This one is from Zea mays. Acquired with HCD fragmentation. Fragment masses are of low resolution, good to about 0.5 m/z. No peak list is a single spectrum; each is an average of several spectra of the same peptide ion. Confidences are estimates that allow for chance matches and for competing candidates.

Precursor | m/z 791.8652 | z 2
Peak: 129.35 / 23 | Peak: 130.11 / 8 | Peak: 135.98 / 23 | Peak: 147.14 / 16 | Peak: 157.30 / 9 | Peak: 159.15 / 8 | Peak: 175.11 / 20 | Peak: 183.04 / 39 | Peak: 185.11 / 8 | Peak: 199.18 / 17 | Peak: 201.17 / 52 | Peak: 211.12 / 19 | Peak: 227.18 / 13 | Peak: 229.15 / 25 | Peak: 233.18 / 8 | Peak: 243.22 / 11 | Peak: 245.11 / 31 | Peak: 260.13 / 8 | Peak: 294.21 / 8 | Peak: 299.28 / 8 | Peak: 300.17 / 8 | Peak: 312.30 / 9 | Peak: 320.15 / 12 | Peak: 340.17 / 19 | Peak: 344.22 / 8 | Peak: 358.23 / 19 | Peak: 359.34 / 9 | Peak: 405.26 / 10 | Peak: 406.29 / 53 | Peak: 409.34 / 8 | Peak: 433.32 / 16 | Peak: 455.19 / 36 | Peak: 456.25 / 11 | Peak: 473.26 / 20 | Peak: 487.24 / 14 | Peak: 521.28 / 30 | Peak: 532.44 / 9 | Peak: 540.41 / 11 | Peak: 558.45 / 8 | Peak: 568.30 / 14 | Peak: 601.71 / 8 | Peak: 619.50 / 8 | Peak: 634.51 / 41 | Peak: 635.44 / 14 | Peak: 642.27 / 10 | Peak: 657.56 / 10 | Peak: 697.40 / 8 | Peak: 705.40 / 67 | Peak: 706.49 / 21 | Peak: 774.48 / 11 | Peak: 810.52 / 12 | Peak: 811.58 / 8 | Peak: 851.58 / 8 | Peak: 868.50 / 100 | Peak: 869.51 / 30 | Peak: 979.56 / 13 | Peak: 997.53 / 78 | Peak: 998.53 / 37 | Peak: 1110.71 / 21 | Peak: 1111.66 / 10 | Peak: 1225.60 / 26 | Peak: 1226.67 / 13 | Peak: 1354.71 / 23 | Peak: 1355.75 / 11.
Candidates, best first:
  EVEDLEYALDSSGR (confident, 99%)
Formula: C66H103N17O28
Calculated mass: 1581.7158 Da
Matched intensity: 65%
Order taken from the database: E1-V2, S11-G13
Explained peaks: y1 = 175.11, a2 = 201.17, b2-H2O = 211.12, b2 = 229.15, b3-H2O = 340.17, b3 = 358.23, y4 = 406.29, b4-H2O = 455.19, b4-H2O M+1 = 456.25, b4 = 473.26, y5 = 521.28, b5-H2O = 568.30, y6 = 634.51, y6 M+1 = 635.44, b6-H2O = 697.40, y7 = 705.40, y7 M+1 = 706.49, y8 = 868.50, y8 M+1 = 869.51, y9 = 997.53, y9 M+1 = 998.53, y10 = 1110.71, y10 M+1 = 1111.66, y11 = 1225.60, y11 M+1 = 1226.67, y12 = 1354.71, y12 M+1 = 1355.75